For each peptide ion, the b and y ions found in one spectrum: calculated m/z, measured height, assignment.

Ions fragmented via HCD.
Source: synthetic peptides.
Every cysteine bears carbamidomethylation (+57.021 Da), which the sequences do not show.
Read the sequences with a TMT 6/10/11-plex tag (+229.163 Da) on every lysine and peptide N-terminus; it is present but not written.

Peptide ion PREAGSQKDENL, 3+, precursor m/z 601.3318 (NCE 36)
1190.621	14 "y(9)"
955.516	14 "b(7)"
847.472	36 "y(5)"
835.947	50 "b(11) 2+"
714.404	100 "b(9) 2+"
656.891	36 "b(8) 2+"
612.367	14 "b(3)"
478.262	36 "b(7) 2+"
414.232	21 "b(6) 2+"
370.716	21 "b(5) 2+"
342.206	14 "b(4) 2+"
306.687	57 "b(3) 2+"
246.145	57 "y(2)"
242.166	43 "b(2) 2+"
132.102	29 "y(1)"

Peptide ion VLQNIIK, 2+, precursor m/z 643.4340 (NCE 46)
957.629	4 "y(6)"
910.592	2 "b(6)"
844.545	5 "y(5)"
797.508	10 "b(5)"
716.487	10 "y(4)"
684.424	52 "b(4)"
602.444	11 "y(3)"
570.381	43 "b(3)"
489.360	35 "y(2)"
442.323	47 "b(2)"
376.276	54 "y(1)"
329.239	100 "b(1)"

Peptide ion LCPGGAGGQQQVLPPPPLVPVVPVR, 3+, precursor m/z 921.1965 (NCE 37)
1495.789	9 "b(13)"
1382.705	11 "b(12)"
1379.877	10 "y(13)"
1283.636	14 "b(11)"
1266.793	100 "y(12)"
1169.740	23 "y(11)"
1155.578	13 "b(10)"
1072.688	26 "y(10)"
1027.519	34 "b(9)"
975.635	15 "y(9)"
899.461	26 "b(8)"
842.439	20 "b(7)"
785.418	31 "b(6)"
765.498	5 "y(7)"
714.381	16 "b(5)"
666.430	33 "y(6)"
657.359	9 "b(4)"
633.900	16 "y(12) 2+"
585.374	18 "y(11) 2+"
536.847	33 "y(10) 2+"
503.285	28 "b(2)"
488.321	2 "y(9) 2+"
470.309	2 "y(4)"
371.240	6 "y(3)"
343.254	12 "b(1)"
175.119	15 "y(1)"

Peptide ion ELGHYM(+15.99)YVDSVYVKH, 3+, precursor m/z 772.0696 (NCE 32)
1175.662	6 "y(8)"
1080.066	8 "b(14) 2+"
1076.594	33 "y(7)"
961.567	15 "y(6)"
874.535	10 "y(5)"
829.441	17 "b(5)"
775.466	42 "y(4)"
720.837	11 "b(10) 2+"
677.321	31 "b(9) 2+"
669.866	4 "y(9) 2+"
666.377	33 "b(4)"
619.807	19 "b(8) 2+"
612.403	20 "y(3)"
570.273	42 "b(7) 2+"
529.318	14 "b(3)"
513.335	40 "y(2)"
488.742	85 "b(6) 2+"
481.287	11 "y(6) 2+"
415.224	37 "b(5) 2+"
388.237	12 "y(4) 2+"
359.213	5 "b(1)"
333.692	28 "b(4) 2+"
306.705	4 "y(3) 2+"
257.171	4 "y(2) 2+"
156.077	100 "y(1)"

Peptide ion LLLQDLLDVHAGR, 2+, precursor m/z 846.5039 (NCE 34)
1517.889	2 "b(12)"
1349.754	12 "y(12)"
1252.771	6 "b(9)"
1236.670	13 "y(11)"
1153.703	28 "b(8)"
1123.585	11 "y(10)"
1038.676	4 "b(7)"
995.527	8 "y(9)"
925.592	8 "b(6)"
880.500	33 "y(8)"
812.508	39 "b(5)"
767.416	6 "y(7)"
759.448	3 "b(12) 2+"
730.937	5 "b(11) 2+"
697.481	13 "b(4)"
695.419	8 "b(10) 2+"
654.332	8 "y(6)"
569.422	30 "b(3)"
539.305	100 "y(5)"
456.338	56 "b(2)"
440.236	14 "y(4)"
343.254	72 "b(1)"
303.178	10 "y(3)"
232.140	8 "y(2)"
175.119	14 "y(1)"

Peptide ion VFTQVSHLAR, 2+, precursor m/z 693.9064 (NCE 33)
1212.694	24 "b(9)"
1141.657	8 "b(8)"
1058.574	100 "y(9)"
1028.573	9 "b(7)"
911.506	30 "y(8)"
891.514	36 "b(6)"
810.458	15 "y(7)"
804.482	21 "b(5)"
705.413	26 "b(4)"
682.399	18 "y(6)"
606.851	25 "b(9) 2+"
583.331	16 "y(5)"
577.355	11 "b(3)"
571.332	43 "b(8) 2+"
514.790	49 "b(7) 2+"
496.299	13 "y(4)"
476.307	27 "b(2)"
359.240	9 "y(3)"
329.239	94 "b(1)"
246.156	9 "y(2)"
175.119	72 "y(1)"

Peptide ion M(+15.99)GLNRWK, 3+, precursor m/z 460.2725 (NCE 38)
562.355	64 "y(2)"
547.311	6 "b(3)"
501.806	100 "y(6) 2+"
473.295	8 "y(5) 2+"
434.227	12 "b(2)"
416.753	6 "y(4) 2+"
409.231	5 "b(5) 2+"
376.276	96 "y(1)"
359.732	7 "y(3) 2+"
281.681	2 "y(2) 2+"